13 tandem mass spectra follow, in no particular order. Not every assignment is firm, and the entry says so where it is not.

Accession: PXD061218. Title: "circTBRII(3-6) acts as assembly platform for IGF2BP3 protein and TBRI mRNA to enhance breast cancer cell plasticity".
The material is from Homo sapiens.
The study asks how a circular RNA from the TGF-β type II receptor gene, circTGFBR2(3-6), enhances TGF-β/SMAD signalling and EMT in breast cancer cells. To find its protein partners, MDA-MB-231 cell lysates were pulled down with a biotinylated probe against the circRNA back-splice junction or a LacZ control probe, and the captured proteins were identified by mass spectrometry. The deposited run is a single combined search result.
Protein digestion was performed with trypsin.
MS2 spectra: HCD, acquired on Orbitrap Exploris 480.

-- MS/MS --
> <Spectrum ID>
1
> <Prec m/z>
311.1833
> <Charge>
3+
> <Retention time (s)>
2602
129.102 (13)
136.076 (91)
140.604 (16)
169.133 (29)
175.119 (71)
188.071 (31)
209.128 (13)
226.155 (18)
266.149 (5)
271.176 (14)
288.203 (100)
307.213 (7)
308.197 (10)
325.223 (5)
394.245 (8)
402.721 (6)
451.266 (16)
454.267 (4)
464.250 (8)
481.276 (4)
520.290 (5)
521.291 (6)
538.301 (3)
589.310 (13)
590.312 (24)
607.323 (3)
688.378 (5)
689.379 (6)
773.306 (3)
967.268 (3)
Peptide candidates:
1) KPVS[Dehydrated]SYLR - likely
2) KPVSS[Dehydrated]YLR - long shot
Annotation for the first candidate: 136.076 Y immonium | 175.119 y1 | 209.128 b2-NH3 | 226.155 b2 | 266.149 internal-PVS[Dehydrated] | 271.176 y2-NH3 | 288.203 y2 | 307.213 b3-H2O | 308.197 b3-NH3 | 325.223 b3 | 394.245 b4 | 451.266 y3 | 464.250 b5-NH3 | 481.276 b5 | 520.290 y4-H2O | 538.301 y4 | 589.310 y5-H2O | 607.323 y5 | 688.378 y6-H2O

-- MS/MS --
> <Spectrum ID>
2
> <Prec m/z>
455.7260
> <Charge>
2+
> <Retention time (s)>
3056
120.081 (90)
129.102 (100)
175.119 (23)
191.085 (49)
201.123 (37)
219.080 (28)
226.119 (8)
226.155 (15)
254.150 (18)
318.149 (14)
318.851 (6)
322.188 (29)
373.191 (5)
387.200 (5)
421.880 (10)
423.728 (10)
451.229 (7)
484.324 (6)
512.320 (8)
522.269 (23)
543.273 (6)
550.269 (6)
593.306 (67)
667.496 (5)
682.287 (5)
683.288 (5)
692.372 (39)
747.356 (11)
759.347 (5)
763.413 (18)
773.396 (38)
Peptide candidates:
1) M[Oxidation]AVAAEFR - near certain
Annotation: 120.081 F immonium | 175.119 y1 | 191.085 a2 | 219.080 b2 | 254.150 b3-CH4SO | 318.149 b3 | 322.188 y2 | 423.728 prec-CH4SO++ | 451.229 y3 | 522.269 y4 | 593.306 y5 | 692.372 y6 | 763.413 y7

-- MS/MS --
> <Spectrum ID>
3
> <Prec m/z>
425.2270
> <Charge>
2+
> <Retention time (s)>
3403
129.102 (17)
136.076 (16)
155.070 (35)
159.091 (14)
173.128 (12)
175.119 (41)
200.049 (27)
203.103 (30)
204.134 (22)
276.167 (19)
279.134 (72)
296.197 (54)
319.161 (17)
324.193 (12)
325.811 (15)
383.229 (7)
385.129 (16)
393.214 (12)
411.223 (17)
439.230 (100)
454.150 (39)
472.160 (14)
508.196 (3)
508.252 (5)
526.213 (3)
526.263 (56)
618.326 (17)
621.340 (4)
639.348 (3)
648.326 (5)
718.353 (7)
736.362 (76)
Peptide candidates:
1) LN[Ammonia-loss]ISYTR - likely
Annotation: 136.076 Y immonium | 175.119 y1 | 276.167 y2 | 296.197 a3 | 324.193 b3 | 383.229 a4 | 393.214 b4-H2O | 411.223 b4 | 439.230 y3 | 508.252 y4-H2O | 526.263 y4 | 621.340 y5-H2O | 639.348 y5 | 718.353 y6-H2O | 736.362 y6

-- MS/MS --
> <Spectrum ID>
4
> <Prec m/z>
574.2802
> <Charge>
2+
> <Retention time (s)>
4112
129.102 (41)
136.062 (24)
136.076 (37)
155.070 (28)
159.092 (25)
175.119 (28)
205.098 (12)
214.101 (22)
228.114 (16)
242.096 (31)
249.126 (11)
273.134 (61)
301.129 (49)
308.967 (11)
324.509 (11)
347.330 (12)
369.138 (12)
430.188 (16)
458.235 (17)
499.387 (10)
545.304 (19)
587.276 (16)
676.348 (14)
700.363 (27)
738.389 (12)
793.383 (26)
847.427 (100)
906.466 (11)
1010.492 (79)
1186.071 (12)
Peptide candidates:
1) HYFIEVN[Ammonia-loss]SR - likely
Annotation: 136.076 Y immonium | 175.119 y1 | 273.134 a2 | 301.129 b2 | 430.188 b3-H2O | 458.235 y4 | 587.276 y5 | 700.363 y6 | 847.427 y7 | 1010.492 y8

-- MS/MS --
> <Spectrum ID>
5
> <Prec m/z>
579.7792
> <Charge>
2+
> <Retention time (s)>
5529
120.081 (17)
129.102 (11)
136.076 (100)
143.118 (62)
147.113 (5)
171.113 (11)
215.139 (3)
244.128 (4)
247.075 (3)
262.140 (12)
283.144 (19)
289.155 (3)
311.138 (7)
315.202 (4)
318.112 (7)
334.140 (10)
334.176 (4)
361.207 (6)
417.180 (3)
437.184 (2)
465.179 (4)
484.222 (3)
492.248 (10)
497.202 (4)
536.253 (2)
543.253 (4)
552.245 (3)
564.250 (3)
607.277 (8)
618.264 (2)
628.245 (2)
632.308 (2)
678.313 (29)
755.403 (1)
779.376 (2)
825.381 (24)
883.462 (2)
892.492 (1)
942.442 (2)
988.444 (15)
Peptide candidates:
1) GIYFADMVS[Formyl]K - very likely
Annotation: 120.081 F immonium | 129.102 y1-H2O | 136.076 Y immonium | 143.118 a2 | 147.113 y1 | 171.113 b2 | 244.128 y2-H2O | 247.075 internal-DM | 262.140 y2 | 283.144 internal-YF-CO | 311.138 internal-YF | 318.112 internal-ADM | 334.140 internal-FAD | 334.176 b3 | 361.207 y3 | 417.180 internal-ADMV | 465.179 internal-FADM | 492.248 y4 | 497.202 internal-YFAD | 607.277 y5 | 678.313 y6 | 825.381 y7 | 988.444 y8

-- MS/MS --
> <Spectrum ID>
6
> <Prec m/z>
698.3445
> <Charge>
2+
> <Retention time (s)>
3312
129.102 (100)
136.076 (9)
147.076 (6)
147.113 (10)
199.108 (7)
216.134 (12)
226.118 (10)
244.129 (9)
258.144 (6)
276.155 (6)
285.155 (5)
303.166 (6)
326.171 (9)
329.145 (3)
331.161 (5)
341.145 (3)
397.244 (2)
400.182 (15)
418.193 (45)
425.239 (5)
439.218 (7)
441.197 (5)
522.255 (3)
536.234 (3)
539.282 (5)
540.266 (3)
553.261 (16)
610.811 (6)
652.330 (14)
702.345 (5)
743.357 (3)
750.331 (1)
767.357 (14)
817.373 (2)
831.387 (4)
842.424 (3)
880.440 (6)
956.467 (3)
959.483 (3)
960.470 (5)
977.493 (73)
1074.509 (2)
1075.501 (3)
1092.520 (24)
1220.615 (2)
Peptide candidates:
1) SSKDTDVEKEEK at M+1 - toss-up
Annotation: 129.102 y1-H2O | 147.076 a2 | 147.113 y1 | 216.134 internal-SK | 244.129 internal-KD | 258.144 y2-H2O | 276.155 y2 | 285.155 b3-H2O | 303.166 b3 | 331.161 internal-SKD | 400.182 b4-H2O | 418.193 b4 | 610.811 y10++ | 959.483 y8-H2O | 960.470 y8-NH3 | 977.493 y8 | 1074.509 y9-H2O | 1092.520 y9 | 1220.615 y10

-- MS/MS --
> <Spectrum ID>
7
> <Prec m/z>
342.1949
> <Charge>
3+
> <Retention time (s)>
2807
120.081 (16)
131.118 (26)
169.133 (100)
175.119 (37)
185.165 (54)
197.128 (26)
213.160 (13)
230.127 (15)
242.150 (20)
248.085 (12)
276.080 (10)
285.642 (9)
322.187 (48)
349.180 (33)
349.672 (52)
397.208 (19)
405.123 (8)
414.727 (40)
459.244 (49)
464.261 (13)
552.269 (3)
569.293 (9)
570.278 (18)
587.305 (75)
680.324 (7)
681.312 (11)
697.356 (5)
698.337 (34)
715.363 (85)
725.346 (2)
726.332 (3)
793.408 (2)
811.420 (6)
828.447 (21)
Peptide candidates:
1) PVLQQHFR - near certain
Annotation: 120.081 F immonium | 169.133 a2 | 175.119 y1 | 185.165 internal-VL-CO | 197.128 b2 | 213.160 internal-VL | 230.127 y3++ | 242.150 internal-LQ | 285.642 y4-NH3++ | 322.187 y2 | 349.672 y5-NH3++ | 414.727 y6++ | 459.244 y3 | 464.261 y7++ | 569.293 y4-H2O | 570.278 y4-NH3 | 587.305 y4 | 698.337 y5-NH3 | 715.363 y5 | 811.420 y6-NH3 | 828.447 y6

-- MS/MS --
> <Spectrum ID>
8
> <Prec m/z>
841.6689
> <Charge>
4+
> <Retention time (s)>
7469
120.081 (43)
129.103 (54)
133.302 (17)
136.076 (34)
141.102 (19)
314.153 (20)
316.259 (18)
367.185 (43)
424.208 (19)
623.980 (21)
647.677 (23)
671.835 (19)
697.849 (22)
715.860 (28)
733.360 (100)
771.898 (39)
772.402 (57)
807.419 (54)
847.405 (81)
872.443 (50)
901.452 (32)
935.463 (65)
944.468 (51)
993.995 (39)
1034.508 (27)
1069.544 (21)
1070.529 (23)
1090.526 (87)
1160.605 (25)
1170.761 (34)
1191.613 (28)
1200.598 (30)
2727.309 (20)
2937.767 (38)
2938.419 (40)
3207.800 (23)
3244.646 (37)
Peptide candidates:
1) LKTEQ[Deamidated]GGAHFSVSSLAEGSVTSVGSVNPAENFR - toss-up
2) LKTEQGGAHFSVSSLAEGSVTSVGSVNPAENFR at M+1 - long shot
Annotation for the first candidate: 120.081 F immonium | 367.185 y6++ | 424.208 y7++ | 715.860 b14++ | 733.360 y6 | 772.402 b15++ | 847.405 y7 | 872.443 b17++ | 935.463 b19-H2O++ | 944.468 b19++ | 993.995 b20++ | 1070.529 b10 | 1090.526 y10 | 1200.598 b25-H2O++

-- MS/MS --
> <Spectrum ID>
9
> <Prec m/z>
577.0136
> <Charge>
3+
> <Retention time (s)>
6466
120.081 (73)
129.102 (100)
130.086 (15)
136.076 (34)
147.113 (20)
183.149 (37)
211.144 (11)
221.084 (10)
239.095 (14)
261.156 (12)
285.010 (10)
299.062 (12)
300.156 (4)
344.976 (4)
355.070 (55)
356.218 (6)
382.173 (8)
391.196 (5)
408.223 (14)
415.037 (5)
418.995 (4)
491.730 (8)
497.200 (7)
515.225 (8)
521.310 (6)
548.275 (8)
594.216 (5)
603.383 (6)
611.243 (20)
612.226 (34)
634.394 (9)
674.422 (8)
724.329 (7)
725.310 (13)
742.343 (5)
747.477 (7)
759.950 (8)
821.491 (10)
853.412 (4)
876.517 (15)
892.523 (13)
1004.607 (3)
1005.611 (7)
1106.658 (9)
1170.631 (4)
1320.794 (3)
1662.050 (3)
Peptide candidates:
1) PLPTTLTLAFASQLKK - near certain
Annotation: 120.081 F immonium | 129.102 y1-H2O | 130.086 y1-NH3 | 147.113 y1 | 183.149 a2 | 211.144 b2 | 300.156 internal-PTT | 603.383 y5 | 674.422 y6 | 759.950 y14++ | 821.491 y7 | 892.523 y8 | 1005.611 y9 | 1106.658 y10 | 1320.794 y12

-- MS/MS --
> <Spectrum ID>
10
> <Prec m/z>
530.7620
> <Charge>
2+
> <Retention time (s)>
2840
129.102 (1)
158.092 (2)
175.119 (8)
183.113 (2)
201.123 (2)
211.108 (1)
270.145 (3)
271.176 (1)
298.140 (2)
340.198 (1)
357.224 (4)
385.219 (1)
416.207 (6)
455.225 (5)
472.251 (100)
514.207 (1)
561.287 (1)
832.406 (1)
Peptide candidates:
1) EVDGVDEVAK - toss-up
Annotation: 129.102 y1-H2O | 201.123 a2 | 211.108 b2-H2O | 561.287 y5 | 832.406 y8

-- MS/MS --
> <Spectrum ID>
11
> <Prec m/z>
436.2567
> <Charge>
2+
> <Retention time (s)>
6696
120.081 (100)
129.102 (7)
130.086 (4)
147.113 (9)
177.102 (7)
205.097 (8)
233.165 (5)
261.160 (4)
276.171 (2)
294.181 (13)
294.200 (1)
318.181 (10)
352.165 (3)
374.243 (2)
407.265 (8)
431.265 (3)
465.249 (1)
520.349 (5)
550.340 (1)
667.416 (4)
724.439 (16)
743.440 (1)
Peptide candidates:
1) FGFILFK - near certain
Annotation: 120.081 F immonium | 129.102 y1-H2O | 130.086 y1-NH3 | 147.113 y1 | 177.102 a2 | 205.097 b2 | 233.165 internal-FI-CO | 261.160 internal-FI | 276.171 y2-H2O | 294.181 y2 | 318.181 internal-GFI | 352.165 b3 | 374.243 internal-FIL | 407.265 y3 | 431.265 internal-GFIL | 465.249 b4 | 520.349 y4 | 667.416 y5 | 724.439 y6

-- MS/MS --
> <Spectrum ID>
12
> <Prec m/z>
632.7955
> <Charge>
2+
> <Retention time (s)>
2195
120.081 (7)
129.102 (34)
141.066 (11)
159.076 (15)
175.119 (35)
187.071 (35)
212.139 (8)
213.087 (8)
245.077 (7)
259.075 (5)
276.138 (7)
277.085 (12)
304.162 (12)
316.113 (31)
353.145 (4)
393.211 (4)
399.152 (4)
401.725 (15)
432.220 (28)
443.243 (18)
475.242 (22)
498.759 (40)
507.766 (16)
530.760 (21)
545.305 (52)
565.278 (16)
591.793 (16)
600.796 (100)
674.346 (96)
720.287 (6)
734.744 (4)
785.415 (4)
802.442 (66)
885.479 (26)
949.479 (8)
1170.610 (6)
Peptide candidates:
1) ADEM[Oxidation]KEIQER - near certain
Annotation: 159.076 a2 | 175.119 y1 | 187.071 b2 | 245.077 internal-DE | 259.075 internal-EM[Oxidation]-H2O | 276.138 internal-M[Oxidation]K | 277.085 internal-EM[Oxidation] | 304.162 y2 | 316.113 b3 | 393.211 y6-NH3++ | 399.152 b4-CH4SO | 401.725 y6++ | 432.220 y3 | 443.243 y7-CH4SO++ | 475.242 y7++ | 530.760 y8-H2O++ | 545.305 y4 | 600.796 prec-CH4SO++ | 674.346 y5 | 720.287 b6 | 785.415 y6-NH3 | 802.442 y6 | 885.479 y7-CH4SO | 949.479 y7

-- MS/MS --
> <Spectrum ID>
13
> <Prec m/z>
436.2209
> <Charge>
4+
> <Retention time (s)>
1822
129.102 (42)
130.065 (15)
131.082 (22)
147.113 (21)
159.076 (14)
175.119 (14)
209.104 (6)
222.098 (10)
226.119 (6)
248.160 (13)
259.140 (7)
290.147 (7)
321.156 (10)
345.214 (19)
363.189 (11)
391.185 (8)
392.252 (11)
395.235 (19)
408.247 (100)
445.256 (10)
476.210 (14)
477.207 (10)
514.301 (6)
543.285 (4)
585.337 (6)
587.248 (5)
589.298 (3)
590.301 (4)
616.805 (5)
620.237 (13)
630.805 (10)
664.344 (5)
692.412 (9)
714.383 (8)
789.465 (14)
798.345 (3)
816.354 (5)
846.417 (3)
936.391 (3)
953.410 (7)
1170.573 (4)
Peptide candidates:
1) N[Deamidated]GNKSDQAHPPIHPTK - very likely
2) NGN[Deamidated]KSDQAHPPIHPTK - long shot
Annotation for the first candidate: 129.102 y1-H2O | 147.113 y1 | 248.160 y2 | 345.214 y3 | 395.235 y7++ | 445.256 internal-HPPI | 477.207 b9++ | 630.805 b12++ | 664.344 y12++ | 692.412 y6 | 789.465 y7 | 798.345 b8-H2O | 816.354 b8 | 936.391 b9-NH3 | 953.410 b9